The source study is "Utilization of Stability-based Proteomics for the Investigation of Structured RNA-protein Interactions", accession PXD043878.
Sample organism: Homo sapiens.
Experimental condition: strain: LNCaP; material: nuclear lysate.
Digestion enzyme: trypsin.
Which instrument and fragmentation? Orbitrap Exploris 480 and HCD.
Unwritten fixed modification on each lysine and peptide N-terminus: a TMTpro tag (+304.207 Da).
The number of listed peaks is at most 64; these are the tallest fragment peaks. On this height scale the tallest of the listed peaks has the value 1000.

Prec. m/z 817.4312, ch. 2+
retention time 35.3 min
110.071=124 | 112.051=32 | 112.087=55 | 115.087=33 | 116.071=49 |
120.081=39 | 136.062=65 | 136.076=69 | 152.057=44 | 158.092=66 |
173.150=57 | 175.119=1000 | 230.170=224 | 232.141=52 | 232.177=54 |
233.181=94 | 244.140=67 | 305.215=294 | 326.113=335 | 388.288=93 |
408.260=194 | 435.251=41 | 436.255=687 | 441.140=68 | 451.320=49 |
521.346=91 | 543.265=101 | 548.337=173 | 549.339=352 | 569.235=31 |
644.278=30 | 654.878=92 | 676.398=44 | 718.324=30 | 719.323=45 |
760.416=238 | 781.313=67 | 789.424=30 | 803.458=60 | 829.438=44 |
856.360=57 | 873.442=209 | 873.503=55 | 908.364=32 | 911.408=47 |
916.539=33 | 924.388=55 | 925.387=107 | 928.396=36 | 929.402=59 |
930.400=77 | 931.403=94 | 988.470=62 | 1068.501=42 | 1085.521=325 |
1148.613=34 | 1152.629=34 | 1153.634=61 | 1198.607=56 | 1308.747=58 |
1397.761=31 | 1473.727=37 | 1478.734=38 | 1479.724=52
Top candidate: MLPDKDC(+47.98)R
Conf.: 0.90
Modifications: trioxidation on C7
Formula: C55[13C]14H118N14[15N]4O22S2
Mass error: +1.1 ppm
Bond coverage: 7 of 7
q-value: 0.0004
Taxon: Homo sapiens
Observed mass: 1632.848 Da
Order taken from the database: none
Fragment assignments:
112.087: imm R-NH3
158.092: y1-NH3
175.119: y1
305.215: whole tag
326.113: y2
408.260: a1
436.255: b1
441.140: y3
521.346: a2
543.265: y6^2
548.337: internal DK
549.339: b2
654.878: b6^2
760.416: internal PDKD
873.442: y4
911.408: internal PDKDC(+47.98)
988.470: y5
1068.501: y6-NH3
1085.521: y6
1198.607: y7
1308.747: b6